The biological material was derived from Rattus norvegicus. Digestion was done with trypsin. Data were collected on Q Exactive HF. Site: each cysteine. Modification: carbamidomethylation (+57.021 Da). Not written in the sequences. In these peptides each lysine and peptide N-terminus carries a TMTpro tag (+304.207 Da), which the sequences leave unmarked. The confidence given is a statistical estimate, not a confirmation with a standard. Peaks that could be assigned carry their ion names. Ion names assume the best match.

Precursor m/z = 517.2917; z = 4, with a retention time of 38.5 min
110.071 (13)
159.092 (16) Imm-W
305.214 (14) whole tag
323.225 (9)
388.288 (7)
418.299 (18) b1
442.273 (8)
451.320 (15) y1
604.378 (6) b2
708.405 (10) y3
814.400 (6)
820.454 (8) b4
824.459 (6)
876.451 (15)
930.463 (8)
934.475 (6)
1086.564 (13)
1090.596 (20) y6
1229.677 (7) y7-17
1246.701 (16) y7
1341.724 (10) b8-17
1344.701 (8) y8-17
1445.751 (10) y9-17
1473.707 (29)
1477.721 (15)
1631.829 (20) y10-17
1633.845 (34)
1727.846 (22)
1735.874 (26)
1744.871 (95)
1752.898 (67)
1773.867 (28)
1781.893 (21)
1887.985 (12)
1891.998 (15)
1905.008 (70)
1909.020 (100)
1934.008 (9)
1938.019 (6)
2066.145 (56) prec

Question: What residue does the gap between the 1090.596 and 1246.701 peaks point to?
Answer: They sit 156.105 apart, and that matches arginine (R) (residue mass 156.101).

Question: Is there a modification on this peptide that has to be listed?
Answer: No, none.

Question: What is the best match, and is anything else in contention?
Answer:
1. IWTDRPERPCK (0.99)